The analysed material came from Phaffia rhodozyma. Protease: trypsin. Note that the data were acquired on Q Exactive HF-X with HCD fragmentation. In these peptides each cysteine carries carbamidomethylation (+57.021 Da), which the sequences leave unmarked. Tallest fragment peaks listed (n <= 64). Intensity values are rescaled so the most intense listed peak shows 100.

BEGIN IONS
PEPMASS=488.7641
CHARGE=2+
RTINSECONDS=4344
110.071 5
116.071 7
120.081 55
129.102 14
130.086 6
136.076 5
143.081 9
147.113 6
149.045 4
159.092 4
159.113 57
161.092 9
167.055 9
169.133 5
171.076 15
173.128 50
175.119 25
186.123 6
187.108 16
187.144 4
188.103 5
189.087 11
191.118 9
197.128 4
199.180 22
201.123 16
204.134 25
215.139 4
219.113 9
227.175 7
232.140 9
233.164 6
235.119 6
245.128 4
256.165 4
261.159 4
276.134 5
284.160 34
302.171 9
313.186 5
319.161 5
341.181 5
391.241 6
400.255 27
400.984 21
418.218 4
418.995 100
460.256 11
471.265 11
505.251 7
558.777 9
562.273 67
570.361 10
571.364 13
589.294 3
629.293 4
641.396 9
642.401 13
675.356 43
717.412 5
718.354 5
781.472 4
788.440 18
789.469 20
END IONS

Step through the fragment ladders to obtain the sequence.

Precursor neutral mass is 975.514 Da (m/z 488.7641, charge state 2+).

y ladder (C-terminus first), start = water + proton (19.018):
y1 175.119: +156.101 = R
y2 232.140: +57.021 = G
y3 418.218: +186.078 = W
y4 505.251: +87.033 = S
y5 562.273: +57.022 = G
y6 675.356: +113.083 = L/I
y7 788.440: +113.084 = L/I
From the final y ion to the whole peptide (MH+): 188.08 = a gap that could be G + M, or S + T

b series, read from the N-terminus, beginning at a proton (1.007):
b2 189.087: +188.080 = a gap that could be G + M, or S + T
b3 302.171: +113.084 = L/I

Result: [gap 188.080]LLGSWGR, incomplete where a mass is shown. Mass does not tell L from I, so L stands for either.

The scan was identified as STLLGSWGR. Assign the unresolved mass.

- ST: calculated 188.080, observed 188.080
Peptide mass: 975.514 Da (calculated).

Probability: 99%
Peak labels: 562.273 y5; 675.356 y6; 284.160 b3-18; 175.119 y1; 788.440 y7; 171.076 b2-18; 189.087 b2; 232.140 y2; 302.171 b3; 161.092 a2; 505.251 y4; 418.218 y3; 159.092 immonium W